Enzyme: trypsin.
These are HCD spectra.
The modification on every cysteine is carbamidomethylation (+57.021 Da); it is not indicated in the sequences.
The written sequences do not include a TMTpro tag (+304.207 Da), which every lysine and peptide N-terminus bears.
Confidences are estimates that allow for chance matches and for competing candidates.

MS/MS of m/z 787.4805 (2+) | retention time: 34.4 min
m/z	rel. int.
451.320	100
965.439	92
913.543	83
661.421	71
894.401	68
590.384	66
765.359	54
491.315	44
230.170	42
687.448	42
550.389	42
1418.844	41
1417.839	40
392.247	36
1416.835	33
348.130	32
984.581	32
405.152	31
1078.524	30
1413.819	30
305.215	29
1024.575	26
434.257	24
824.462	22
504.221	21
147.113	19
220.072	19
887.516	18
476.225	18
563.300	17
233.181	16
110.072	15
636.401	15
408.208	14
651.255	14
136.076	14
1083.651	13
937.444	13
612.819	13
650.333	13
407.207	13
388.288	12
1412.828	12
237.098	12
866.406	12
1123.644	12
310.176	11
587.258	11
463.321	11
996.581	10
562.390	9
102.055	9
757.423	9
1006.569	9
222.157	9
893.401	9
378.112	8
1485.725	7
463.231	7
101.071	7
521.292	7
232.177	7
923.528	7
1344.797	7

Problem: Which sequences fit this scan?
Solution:
#1 SVVAPEHVK 99%

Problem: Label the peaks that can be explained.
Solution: 102.055 (imm E), 110.072 (imm H), 305.215 (whole tag), 392.247 (b1), 451.320 (y1), 463.231 (int. PEHV), 463.321 (a2), 491.315 (b2), 550.389 (y2), 562.390 (a3), 590.384 (b3), 661.421 (b4), 687.448 (y3), 887.516 (b6), 913.543 (y5), 984.581 (y6), 996.581 (a7), 1006.569 (b7-H2O), 1024.575 (b7), 1083.651 (y7), 1123.644 (b8)

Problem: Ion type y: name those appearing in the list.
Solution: y1, y2, y3, y5, y6 and y7.

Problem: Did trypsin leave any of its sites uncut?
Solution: The peptide contains none.

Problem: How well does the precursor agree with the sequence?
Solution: The mass error is -1.3 ppm, as the calculated m/z is 787.4815.

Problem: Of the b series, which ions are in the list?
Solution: b1, b2, b3, b4, b6, b7 and b8.